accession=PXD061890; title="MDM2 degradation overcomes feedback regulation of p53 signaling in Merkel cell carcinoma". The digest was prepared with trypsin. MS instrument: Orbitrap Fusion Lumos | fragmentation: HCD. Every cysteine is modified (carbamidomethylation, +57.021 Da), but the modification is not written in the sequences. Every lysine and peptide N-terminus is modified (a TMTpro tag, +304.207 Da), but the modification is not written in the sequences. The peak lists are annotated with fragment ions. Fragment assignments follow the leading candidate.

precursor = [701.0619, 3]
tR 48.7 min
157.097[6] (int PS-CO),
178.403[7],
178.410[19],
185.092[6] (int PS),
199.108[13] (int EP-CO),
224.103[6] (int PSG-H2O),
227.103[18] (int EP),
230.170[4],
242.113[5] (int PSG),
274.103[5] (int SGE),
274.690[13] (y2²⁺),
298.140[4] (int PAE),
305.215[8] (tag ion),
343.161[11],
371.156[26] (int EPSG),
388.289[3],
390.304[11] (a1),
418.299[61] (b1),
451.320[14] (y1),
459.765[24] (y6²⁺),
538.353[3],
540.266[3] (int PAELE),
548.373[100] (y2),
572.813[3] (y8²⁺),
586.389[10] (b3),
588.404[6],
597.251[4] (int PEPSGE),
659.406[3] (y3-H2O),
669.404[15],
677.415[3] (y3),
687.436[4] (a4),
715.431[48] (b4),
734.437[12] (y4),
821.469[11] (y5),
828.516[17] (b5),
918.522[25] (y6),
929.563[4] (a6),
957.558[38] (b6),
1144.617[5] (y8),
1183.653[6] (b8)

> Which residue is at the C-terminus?
K, that is, lysine.

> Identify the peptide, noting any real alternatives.
LPAELEPEPSGEPK - secure, 99%

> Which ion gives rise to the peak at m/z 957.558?
m/z 957.558, ion b6, the first 6 residues (LPAELE), charge 1+.

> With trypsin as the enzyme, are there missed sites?
Zero.

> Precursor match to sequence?
With a calculated m/z of 701.0606, the error comes to +1.8 ppm.

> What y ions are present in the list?
y1, y2, y3, y4, y5, y6 and y8.